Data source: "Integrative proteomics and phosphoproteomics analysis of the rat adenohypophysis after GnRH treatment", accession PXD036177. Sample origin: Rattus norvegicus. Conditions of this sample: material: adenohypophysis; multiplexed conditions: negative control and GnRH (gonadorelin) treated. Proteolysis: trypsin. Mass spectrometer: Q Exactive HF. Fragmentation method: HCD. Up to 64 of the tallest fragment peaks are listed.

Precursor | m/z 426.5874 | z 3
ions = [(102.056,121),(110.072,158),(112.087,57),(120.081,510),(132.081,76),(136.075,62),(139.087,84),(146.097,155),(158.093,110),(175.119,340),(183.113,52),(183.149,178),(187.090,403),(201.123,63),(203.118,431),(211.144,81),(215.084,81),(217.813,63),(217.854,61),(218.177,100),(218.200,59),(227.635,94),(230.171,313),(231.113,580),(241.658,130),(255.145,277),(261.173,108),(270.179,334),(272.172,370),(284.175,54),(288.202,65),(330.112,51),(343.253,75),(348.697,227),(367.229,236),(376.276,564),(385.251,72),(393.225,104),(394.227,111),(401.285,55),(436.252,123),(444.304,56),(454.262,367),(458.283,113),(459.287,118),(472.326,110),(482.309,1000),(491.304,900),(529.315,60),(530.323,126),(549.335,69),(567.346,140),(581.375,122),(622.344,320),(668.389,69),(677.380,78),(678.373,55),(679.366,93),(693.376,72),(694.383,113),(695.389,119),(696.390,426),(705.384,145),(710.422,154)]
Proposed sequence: [TMT6plex]-LTQSM[Oxidation]AIIR
Confidence: probable, 90%
Formula: C52[13C]4H101N14[15N]O16S; Calculated monoisotopic mass: 1276.7376 Da; Matched intensity: 10%; Bonds covered: 6 of 8; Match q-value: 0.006; From protein: Glutathione S-transferase class-mu 26 kDa isozyme (P08515); Neutral mass: 1276.740 Da
Ions assigned:
* 112.087 = immonium R-NH3
* 158.093 = y1-NH3
* 175.119 = y1
* 230.171 = cleaved tag
* 288.202 = y2
* 343.253 = b1
* 401.285 = y3
* 444.304 = b2
* 472.326 = y4